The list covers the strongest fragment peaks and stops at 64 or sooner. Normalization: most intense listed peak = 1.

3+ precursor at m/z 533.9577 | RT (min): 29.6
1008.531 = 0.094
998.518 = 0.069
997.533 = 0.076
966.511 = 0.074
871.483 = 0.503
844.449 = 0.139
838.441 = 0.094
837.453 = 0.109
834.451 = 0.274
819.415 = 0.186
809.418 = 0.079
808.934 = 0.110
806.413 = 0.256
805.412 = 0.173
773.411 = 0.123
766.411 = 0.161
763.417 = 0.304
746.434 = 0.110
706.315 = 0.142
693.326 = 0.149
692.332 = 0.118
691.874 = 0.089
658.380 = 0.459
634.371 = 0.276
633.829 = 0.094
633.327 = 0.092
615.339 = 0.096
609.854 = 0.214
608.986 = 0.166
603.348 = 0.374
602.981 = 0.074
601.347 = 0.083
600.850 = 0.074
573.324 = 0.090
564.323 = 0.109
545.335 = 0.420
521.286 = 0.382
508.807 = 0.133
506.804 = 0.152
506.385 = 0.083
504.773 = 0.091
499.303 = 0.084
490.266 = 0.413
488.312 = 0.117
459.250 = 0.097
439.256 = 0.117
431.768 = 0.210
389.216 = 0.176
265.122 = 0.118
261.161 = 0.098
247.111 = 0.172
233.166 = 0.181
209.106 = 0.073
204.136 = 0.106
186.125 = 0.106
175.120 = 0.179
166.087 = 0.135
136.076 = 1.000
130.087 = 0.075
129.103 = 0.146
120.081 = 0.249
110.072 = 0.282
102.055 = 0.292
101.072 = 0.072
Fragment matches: 136.076: immonium Y | 490.266: y5 | 521.286: b6 | 603.348: y6 | 763.417: b8 | 102.055: immonium E | 110.072: immonium H | 634.371: b7 | 834.451: b9 | 389.216: y4 | 766.411: y7 | 129.103: y1-H2O | 837.453: y8 | 186.125: y2-H2O | 204.136: y2 | 130.087: y1-NH3 | 101.072: immonium Q
Best hit: HVGAVGLEAYLTGQGK
Estimated confidence: 0.99
Error: +6.0 ppm | From protein: Cytochrome C (C3Y92_04105, A0A4P6HHI8) | Residues the ladder does not order: H1-G6, G13-Q14, G15-K16

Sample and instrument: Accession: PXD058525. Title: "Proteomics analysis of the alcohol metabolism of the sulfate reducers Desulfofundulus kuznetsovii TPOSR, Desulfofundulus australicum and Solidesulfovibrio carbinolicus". Digestion was done with trypsin. Fragmentation was carried out by HCD, with Orbitrap Exploris 480 as the instrument.